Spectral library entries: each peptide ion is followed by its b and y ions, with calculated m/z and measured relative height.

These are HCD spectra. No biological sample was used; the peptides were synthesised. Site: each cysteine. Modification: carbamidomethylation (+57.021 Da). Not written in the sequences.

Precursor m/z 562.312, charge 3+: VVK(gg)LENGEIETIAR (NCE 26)
175.1190	100	y1
199.1441	260	b2
246.1561	140	y2
351.7109	150	y6^2
359.2401	120	y3
441.2820	50	b3
460.2878	609	y4
492.2614	120	b8^2
554.3660	60	b4
589.3304	999	y5
683.4086	70	b5
702.4145	719	y6
743.8966	829	y12^2
793.4308	110	y13^2
854.4730	60	b7
888.4785	80	y8
983.5156	360	b8
1002.5214	80	y9
1096.5997	60	b9
1131.5641	70	y10
1244.6481	50	y11

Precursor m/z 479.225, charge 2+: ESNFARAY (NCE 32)
182.0812	250	y1
217.0819	50	b2
253.1183	90	y2
314.1661	20	y5^2
331.1248	30	b3
409.2194	440	y3
480.2565	999	y4
627.3250	539	y5
705.3315	30	b6
741.3679	370	y6
776.3686	20	b7
828.3999	120	y7

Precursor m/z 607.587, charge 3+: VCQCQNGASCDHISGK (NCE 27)
204.1343	47	y2
260.1064	576	b2
291.1663	235	y3
388.1649	106	b3
452.2031	223	y8^2
487.7216	47	y9^2
516.2324	165	y10^2
541.3093	59	y5
548.1956	35	b4
573.2538	212	y11^2
637.2831	153	y12^2
656.3362	59	y6
676.2542	35	b5
717.2985	635	y13^2
781.3278	999	y14^2
816.3669	141	y7
861.3431	658	y15^2
903.3989	400	y8
974.4360	47	y9
1031.4575	129	y10
1145.5004	59	y11

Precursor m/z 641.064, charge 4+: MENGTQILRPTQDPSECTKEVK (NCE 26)
147.1128	118	y1
246.1812	176	y2
261.0904	411	b2
375.1333	29	b3
539.2659	588	y9^2
596.6367	29	y15^3
621.3190	59	b11^2
634.3314	147	y16^3
677.0176	118	y17^3
710.7002	147	y18^3
729.7073	382	y19^3
742.8618	118	b13^2
759.8589	59	y13^2
767.7216	999	y20^3
791.3881	88	b14^2
810.7358	353	y21^3
837.9094	118	y14^2
894.4515	147	y15^2
950.9935	118	y16^2
980.4717	59	y8
1015.0228	206	y17^2
1077.5245	59	y9
1192.5514	59	y10

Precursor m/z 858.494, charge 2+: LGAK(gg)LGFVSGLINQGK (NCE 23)
147.1128	40	y1
204.1343	110	y2
332.1928	120	y3
446.2358	350	y4
484.2878	480	b4
559.3198	80	y5
597.3719	779	b5
654.3933	160	b6
672.4039	50	y6
729.4254	220	y7
737.9225	340	y13^2
773.4410	210	y14^2
801.4617	539	b7
801.9517	200	y15^2
816.4574	599	y8
900.5302	440	b8
915.5258	370	y9
987.5622	150	b9
1062.5942	210	y10
1119.6157	999	y11
1157.6677	150	b11
1232.6997	569	y12
1270.7518	230	b12
1384.7947	80	b13
1512.8533	60	b14

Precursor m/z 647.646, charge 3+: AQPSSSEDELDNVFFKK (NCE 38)
147.1128	340	y1
200.1030	999	b2
275.2078	568	y2
422.2762	409	y3
569.3446	590	y4
668.4130	148	y5
779.3752	45	y13^2
782.4559	352	y6
822.8912	45	y14^2
871.4176	45	y15^2
897.4828	363	y7
1010.5670	250	y8
1139.6095	159	y9
1254.6365	170	y10
1383.6791	34	y11
1470.7111	45	y12
1557.7432	45	y13
1644.7751	34	y14

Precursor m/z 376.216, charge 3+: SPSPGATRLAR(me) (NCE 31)
185.0921	180	b2
189.1346	100	y1
260.1717	20	y2
351.2245	40	y6^2
373.2558	20	y3
379.7352	220	y7^2
428.2616	999	y8^2
471.7776	709	y9^2
520.3040	120	y10^2

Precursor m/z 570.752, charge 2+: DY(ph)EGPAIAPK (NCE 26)
147.1128	80	y1
244.1656	669	y2
315.2027	929	y3
359.0639	649	b2
428.2867	90	y4
488.1065	440	b3
499.3239	40	y5
513.2388	20	y9^2
545.1279	130	b4
596.3766	380	y6
653.3981	999	y7
713.2178	150	b6
782.4407	769	y8
826.3019	220	b7
897.3390	140	b8